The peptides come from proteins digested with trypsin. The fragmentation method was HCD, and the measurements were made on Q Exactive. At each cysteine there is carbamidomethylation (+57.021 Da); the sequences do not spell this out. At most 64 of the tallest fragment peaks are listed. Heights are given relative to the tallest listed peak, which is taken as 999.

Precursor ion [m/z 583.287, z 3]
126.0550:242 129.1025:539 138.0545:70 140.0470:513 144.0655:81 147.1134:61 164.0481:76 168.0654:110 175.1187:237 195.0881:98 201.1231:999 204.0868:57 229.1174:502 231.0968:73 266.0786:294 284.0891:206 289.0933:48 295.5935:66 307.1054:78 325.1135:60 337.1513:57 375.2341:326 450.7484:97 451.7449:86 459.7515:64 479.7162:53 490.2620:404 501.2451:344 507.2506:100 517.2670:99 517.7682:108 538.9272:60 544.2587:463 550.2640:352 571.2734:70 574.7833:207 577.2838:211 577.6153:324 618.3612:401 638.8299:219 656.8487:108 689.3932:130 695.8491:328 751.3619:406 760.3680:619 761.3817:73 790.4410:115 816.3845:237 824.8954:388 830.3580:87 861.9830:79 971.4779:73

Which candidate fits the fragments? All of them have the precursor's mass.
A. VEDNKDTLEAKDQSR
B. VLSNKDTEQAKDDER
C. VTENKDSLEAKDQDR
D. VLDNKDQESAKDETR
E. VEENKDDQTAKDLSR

Option E: VEENKDDQTAKDLSR.

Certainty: very high
Fragment assignments: y1 at 175.1187; a2 at 201.1231; b2 at 229.1174; y3 at 375.2341; y8-H2O²⁺ at 450.7484; y8²⁺ at 459.7515; b8²⁺ at 479.7162; y4 at 490.2620; y13³⁺ at 507.2506; y9²⁺ at 517.2670; y9²⁺ iso1 at 517.7682; y14³⁺ at 550.2640; y10²⁺ at 574.7833; prec-H2O³⁺ at 577.2838; prec-NH3³⁺ at 577.6153; y5 at 618.3612; y11²⁺ at 638.8299; y6 at 689.3932; y12²⁺ at 695.8491; y13-H2O²⁺ at 751.3619; y13²⁺ at 760.3680; y7 at 790.4410; y14-NH3²⁺ at 816.3845; y14²⁺ at 824.8954; b7 at 830.3580